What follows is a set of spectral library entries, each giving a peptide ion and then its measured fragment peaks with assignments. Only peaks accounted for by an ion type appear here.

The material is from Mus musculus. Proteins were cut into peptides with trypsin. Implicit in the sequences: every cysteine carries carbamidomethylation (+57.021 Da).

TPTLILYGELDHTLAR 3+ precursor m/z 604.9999
<peaks>
* 110.0713 -> 22 <immonium H>;
* 136.0756 -> 52 <immonium Y>;
* 171.1131 -> 36 <a2>;
* 175.1185 -> 100 <y1>;
* 181.0963 -> 21 <b2-H2O>;
* 199.1067 -> 31 <b2>;
* 328.2218 -> 17 <internal TLI>;
* 460.2854 -> 17 <y4>;
* 506.2619 -> 26 <y9++>;
* 587.7918 -> 43 <y10++>;
* 597.3416 -> 33 <y5>;
* 644.3351 -> 30 <y11++>;
* 700.8779 -> 22 <y12++>;
* 712.3728 -> 23 <y6>;
* 727.8839 -> 38 <b13++>;
* 728.3799 -> 63 <b13++ isotope>;
* 825.4565 -> 29 <y7>;
* 1011.5162 -> 51 <y9>;
* 1174.5771 -> 28 <y10>;
* 1287.6471 -> 19 <y11>
</peaks>
Estimated probability: 99%

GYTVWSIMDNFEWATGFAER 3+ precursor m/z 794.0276
<peaks>
* 102.0553 -> 7 <immonium E>;
* 104.0531 -> 8 <immonium M>;
* 120.0808 -> 54 <immonium F>;
* 136.0756 -> 20 <immonium Y>;
* 158.0936 -> 4 <y1-NH3>;
* 159.0914 -> 100 <immonium W>;
* 173.1284 -> 18 <internal TV-CO>;
* 175.1189 -> 26 <y1>;
* 193.0969 -> 26 <a2>;
* 201.1228 -> 11 <internal TV>;
* 221.0919 -> 23 <b2>;
* 230.0773 -> 9 <internal DN>;
* 247.0739 -> 5 <internal MD>;
* 256.1072 -> 7 <internal WS-H2O>;
* 274.1180 -> 6 <internal WS>;
* 276.1331 -> 6 <internal GFA>;
* 277.1172 -> 11 <internal FE>;
* 286.1546 -> 4 <internal VW>;
* 304.1284 -> 64 <b3-H2O>;
* 304.1620 -> 6 <y2>;
* 322.1393 -> 44 <b3>;
* 358.1725 -> 8 <y3-NH3>;
* 361.1161 -> 11 <internal MDN>;
* 375.1995 -> 29 <y3>;
* 391.1599 -> 7 <internal NFE>;
* 403.1969 -> 30 <b4-H2O>;
* 421.2073 -> 9 <b4>;
* 460.7152 -> 5 <y8-NH3++>;
* 522.2667 -> 21 <y4>;
* 562.2644 -> 5 <y5-NH3>;
* 579.2880 -> 76 <y5>;
* 589.2801 -> 5 <b5-H2O>;
* 663.3115 -> 4 <y6-NH3>;
* 676.3091 -> 5 <b6-H2O>;
* 680.3353 -> 95 <y6>;
* 733.3655 -> 12 <y7-H2O>;
* 751.3720 -> 92 <y7>;
* 789.3951 -> 7 <b7-H2O>;
* 919.4397 -> 12 <y8-H2O>;
* 920.4317 -> 7 <b8-H2O>;
* 937.4513 -> 81 <y8>;
* 1048.4797 -> 11 <y9-H2O>;
* 1066.4938 -> 31 <y9>;
* 1213.5590 -> 9 <y10>;
* 1327.6056 -> 6 <y11>;
* 1442.6296 -> 8 <y12>;
* 1443.6150 -> 4 <b12>;
* 1573.6749 -> 6 <y13>
</peaks>
Estimated probability: 99%

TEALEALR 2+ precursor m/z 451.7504
<peaks>
* 102.0553 -> 6 <immonium E>;
* 112.0871 -> 3 <immonium R-NH3>;
* 157.1087 -> 2 <y1-H2O>;
* 157.1336 -> 7 <internal AL-CO>;
* 158.0925 -> 9 <y1-NH3>;
* 173.0917 -> 2 <internal EA-CO>;
* 175.1189 -> 71 <y1>;
* 185.1281 -> 6 <internal AL>;
* 201.0864 -> 2 <internal EA>;
* 203.1024 -> 69 <a2>;
* 213.0865 -> 3 <b2-H2O>;
* 231.0972 -> 49 <b2>;
* 271.1758 -> 10 <y2-NH3>;
* 284.1230 -> 3 <b3-H2O>;
* 288.2032 -> 8 <y2>;
* 296.1588 -> 3 <internal EAL-H2O>;
* 314.1700 -> 4 <internal EAL>;
* 342.2132 -> 3 <y3-NH3>;
* 359.2400 -> 18 <y3>;
* 385.2074 -> 3 <internal ALEA>;
* 470.2744 -> 3 <y4-H2O>;
* 488.2821 -> 31 <y4>;
* 601.3660 -> 29 <y5>;
* 672.4032 -> 100 <y6>;
* 783.4363 -> 3 <y7-H2O>;
* 801.4454 -> 12 <y7>
</peaks>
Estimated probability: 99%